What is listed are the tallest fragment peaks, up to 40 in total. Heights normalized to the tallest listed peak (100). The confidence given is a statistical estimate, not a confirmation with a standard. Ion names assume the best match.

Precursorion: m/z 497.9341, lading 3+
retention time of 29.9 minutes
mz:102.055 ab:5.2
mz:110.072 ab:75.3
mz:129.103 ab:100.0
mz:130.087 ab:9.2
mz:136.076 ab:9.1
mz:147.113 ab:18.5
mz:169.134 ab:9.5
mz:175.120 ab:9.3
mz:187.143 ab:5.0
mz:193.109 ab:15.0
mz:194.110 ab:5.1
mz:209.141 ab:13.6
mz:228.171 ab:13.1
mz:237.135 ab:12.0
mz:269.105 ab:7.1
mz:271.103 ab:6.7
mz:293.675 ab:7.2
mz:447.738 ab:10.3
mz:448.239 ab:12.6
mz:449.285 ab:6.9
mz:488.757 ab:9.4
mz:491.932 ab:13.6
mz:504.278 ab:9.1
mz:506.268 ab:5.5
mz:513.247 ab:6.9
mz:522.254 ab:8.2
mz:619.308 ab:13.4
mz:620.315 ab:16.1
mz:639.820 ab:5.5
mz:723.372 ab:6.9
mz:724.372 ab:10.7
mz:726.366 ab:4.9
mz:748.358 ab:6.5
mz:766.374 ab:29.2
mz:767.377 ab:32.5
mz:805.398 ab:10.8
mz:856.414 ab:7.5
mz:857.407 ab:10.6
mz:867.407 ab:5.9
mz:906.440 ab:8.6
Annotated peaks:
imm. H	110.072
y1	175.120
a2	209.141
b2	237.135
b5++	293.675
b4	449.285
precursor-H2O+++	491.932
y4	506.268
y9-H2O++	513.247
y9++	522.254
y5	620.315
y7	805.398
y8	906.440
Possible sequences:
#1 HVIVHTGQNFSPR, 99%
Modified residues: none
Molecular formula: C66H102N22O18
Theoretical neutral mass: 1490.7742 Da
Error: +4.2 ppm
Explained intensity: 34%
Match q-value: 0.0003
Protein match: UDP-N-acetylglucosamine 2-epimerase (Non-hydrolyzing) (wecB, A0ABT6TC46)
Protein positions: 30-42
Precursor neutral mass: 1490.780 Da
Order not shown by the fragments: H1-V2, I3-V4, G7-Q8, F10-P12

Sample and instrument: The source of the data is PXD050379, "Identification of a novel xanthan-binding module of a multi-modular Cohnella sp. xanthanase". Organism(s): Cohnella sp. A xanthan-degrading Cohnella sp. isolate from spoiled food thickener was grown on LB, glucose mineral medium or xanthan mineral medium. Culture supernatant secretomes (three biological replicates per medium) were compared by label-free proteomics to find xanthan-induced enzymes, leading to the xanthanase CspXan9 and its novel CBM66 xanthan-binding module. Recorded for this sample: strain: 56 VKM B-36720; genome: JAZDQE000000000; material: culture supernatant (secretome); extract: in-gel tryptic digest. Protease for the digest: trypsin. Fragment spectra were generated by HCD and measured on Q Exactive HF.